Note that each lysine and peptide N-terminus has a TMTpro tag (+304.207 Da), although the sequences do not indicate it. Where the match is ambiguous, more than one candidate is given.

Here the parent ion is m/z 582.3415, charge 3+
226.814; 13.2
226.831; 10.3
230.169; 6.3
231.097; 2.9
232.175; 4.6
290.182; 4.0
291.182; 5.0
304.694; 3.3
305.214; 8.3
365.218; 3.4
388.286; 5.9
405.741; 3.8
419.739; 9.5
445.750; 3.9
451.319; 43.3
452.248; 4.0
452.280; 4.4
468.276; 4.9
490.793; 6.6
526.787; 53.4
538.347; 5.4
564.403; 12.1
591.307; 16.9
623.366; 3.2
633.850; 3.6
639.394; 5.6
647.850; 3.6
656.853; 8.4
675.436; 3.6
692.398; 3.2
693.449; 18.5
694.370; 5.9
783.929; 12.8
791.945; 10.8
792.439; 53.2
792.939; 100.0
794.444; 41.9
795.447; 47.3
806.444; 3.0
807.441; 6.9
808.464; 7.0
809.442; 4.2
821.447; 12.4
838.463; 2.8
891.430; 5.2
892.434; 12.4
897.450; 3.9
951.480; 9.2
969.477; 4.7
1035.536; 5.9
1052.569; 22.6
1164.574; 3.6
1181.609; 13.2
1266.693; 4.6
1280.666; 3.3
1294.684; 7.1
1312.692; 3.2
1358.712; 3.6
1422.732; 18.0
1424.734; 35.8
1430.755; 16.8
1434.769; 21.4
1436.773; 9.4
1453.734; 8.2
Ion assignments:
451.32 → y1
564.40 → y2
693.45 → y3
808.46 → y4
452.28 → b1
304.69 → b2(2+)
838.46 → b4
419.74 → b4(2+)
1052.57 → b6
526.79 → b6(2+)
1181.61 → b7
591.31 → b7(2+)
1294.68 → b8
647.85 → b8(2+)
675.44 → y3-18
692.40 → b3-17
821.45 → b4-17
1035.54 → b6-17
1164.57 → b7-17
1266.69 → a8
305.21 → whole tag
Candidates:
* FRTEVDELK (99%)
Chemical formula: C66[13C]14H131N15[15N]4O23
Cleavages seen: 7 of 8
Observed mass: 1744.003 Da
Order not shown by the fragments: T3-E4

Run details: This one is from Bdellovibrio bacteriovorus HD100. The sample: strain: HD100 and K-12 MG1655; material: cell pellet; genotype: wild type; medium: Ca/HEPES buffer. Cleavage enzyme: trypsin. Instrument used: Orbitrap Fusion Lumos.